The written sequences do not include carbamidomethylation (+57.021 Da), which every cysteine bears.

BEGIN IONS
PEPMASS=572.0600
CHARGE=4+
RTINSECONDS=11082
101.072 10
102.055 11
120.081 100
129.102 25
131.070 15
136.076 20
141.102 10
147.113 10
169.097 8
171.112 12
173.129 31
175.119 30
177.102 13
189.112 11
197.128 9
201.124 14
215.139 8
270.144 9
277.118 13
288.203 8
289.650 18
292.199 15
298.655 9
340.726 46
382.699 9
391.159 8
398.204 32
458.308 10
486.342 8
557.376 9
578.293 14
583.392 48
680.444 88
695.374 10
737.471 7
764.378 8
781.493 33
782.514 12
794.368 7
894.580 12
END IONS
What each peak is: 175.12 [y1], 288.20 [y2], 486.34 [y4], 583.39 [y5], 292.20 [y5 2+], 680.44 [y6], 340.73 [y6 2+], 781.49 [y7], 894.58 [y8], 171.11 [internal LG], 173.13 [internal TV-CO], 197.13 [internal PV], 201.12 [internal TV], 215.14 [internal IT], 277.12 [internal FE], 391.16 [internal GGFE], 101.07 [immonium Q], 102.06 [immonium E], 120.08 [immonium F]
Best match: (ac)-M(ox)SVQPTVSLGGFEITPPVVLR
Probability: 90%
Calculated mass: 2284.2137 Da | Precursor error: -1.2 ppm | Source protein: Nucleophosmin (NPM1, P06748) | Location: 81-101 | Protein's organism: Homo sapiens | Neutral mass: 2284.211 Da | Order not shown by the fragments: M1-E13

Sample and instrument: organism=Homo sapiens. Recorded for this sample: material: peripheral blood mononuclear cells; treatment: untreated control; extract: nuclear proteins; method: Q Exactive LC-MS/MS. The sample was digested using trypsin. Frag. method: HCD.